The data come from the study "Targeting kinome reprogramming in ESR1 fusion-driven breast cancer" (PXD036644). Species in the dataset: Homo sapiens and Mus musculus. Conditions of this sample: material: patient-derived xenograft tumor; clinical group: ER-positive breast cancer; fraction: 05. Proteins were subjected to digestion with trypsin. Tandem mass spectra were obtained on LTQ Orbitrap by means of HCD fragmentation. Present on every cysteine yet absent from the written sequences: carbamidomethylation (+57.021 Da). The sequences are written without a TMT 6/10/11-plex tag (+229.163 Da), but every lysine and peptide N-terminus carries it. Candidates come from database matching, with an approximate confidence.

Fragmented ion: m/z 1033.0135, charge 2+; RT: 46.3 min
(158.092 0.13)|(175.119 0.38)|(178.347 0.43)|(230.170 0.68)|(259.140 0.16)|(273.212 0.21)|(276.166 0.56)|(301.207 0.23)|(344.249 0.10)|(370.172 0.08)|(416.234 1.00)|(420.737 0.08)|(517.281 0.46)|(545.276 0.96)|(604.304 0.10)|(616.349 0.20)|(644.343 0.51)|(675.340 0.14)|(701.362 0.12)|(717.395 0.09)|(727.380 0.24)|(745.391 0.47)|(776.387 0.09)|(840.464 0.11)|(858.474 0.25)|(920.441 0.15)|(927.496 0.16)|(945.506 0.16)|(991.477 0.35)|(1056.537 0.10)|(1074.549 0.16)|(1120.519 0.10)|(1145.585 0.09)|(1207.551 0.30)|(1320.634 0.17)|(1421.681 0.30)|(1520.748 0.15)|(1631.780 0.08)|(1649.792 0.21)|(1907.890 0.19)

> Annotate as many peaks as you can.
y1-NH3: 158.092
y1: 175.119
tag ion: 230.170
y2-NH3: 259.140
a1: 273.212
y2: 276.166
b1: 301.207
b2: 416.234
a3: 517.281
b3: 545.276
y6: 604.304
a4: 616.349
b4: 644.343
y7: 675.340
a5: 717.395
b5-H2O: 727.380
b5: 745.391
y8: 776.387
b6-H2O: 840.464
b6: 858.474
y10: 920.441
b7-H2O: 927.496
b7: 945.506
y11: 991.477
b8-H2O: 1056.537
b8: 1074.549
y12: 1120.519
b9: 1145.585
y13: 1207.551
y14: 1320.634
y15: 1421.681
y16: 1520.748
y17-H2O: 1631.780
y17: 1649.792

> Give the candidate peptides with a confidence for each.
ADEVTLSEAGSTAGAAETR
Estimated confidence: confident, 99%

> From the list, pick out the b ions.
b1, b2, b3, b4, b5, b6, b7, b8 and b9.

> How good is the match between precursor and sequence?
The theoretical value, m/z 1033.0160, yields a relative error of -2.4 ppm.